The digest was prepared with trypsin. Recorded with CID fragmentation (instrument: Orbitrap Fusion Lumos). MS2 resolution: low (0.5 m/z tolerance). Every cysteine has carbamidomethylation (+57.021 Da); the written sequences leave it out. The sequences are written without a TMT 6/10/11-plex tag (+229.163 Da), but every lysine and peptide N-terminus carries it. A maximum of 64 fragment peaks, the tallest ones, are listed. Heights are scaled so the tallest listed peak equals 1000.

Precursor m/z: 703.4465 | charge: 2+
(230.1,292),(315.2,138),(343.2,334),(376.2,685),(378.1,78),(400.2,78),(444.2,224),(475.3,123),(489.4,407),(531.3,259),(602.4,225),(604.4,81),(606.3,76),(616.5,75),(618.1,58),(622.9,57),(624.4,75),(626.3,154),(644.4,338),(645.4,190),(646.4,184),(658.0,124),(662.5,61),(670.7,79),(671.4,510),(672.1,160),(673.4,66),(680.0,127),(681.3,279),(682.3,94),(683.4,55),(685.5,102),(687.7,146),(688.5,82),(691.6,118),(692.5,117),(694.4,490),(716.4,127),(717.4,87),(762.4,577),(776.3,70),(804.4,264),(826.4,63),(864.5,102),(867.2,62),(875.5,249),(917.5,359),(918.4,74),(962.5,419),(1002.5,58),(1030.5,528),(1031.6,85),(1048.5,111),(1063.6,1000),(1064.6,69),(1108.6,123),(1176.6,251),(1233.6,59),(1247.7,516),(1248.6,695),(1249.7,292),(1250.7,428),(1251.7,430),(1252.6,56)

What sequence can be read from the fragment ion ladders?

Converting the precursor at m/z 703.4465 (2+) to neutral mass gives 1404.878 Da.

y series from the C-terminal end, starting value H2O + H+ (19.018):
y1 376.2: +357.2 = K(+229.16)
y2 489.4: +113.2 = L/I
y3 602.4: +113.0 = L/I
y4 762.4: +160.0 = C(+57.02)
y5 875.5: +113.1 = L/I
y6 962.5: +87.0 = S
y7 1063.6: +101.1 = T
What is left from the last y ion to MH+: 342.3 = L/I with the terminal +229.16

The b-ion series, read from the N-terminus, with a start of 1.007 (one proton):
b1 343.2: +342.2 = L/I with the terminal +229.16
b2 444.2: +101.0 = T
b3 531.3: +87.1 = S
b4 644.4: +113.1 = L/I
b5 804.4: +160.0 = C(+57.02)
b6 917.5: +113.1 = L/I
b7 1030.5: +113.0 = L/I
Remaining mass between the last b ion and MH+ - H2O: 357.4 = K(+229.16)

Spectrum assigned to ITSLCLLK (calc. 1404.878 Da). Telling L from I takes more than these masses.

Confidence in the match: 0.99
Peaks accounted for: 315.2 a1; 343.2 b1; 376.2 y1; 444.2 b2; 489.4 y2; 531.3 b3; 602.4 y3; 616.5 a4; 626.3 b4-H2O; 644.4 b4; 694.4 parent-H2O²⁺; 762.4 y4; 776.3 a5; 804.4 b5; 875.5 y5; 917.5 b6; 918.4 b6 13C; 962.5 y6; 1002.5 a7; 1030.5 b7; 1031.6 b7 13C; 1063.6 y7; 1064.6 y7 13C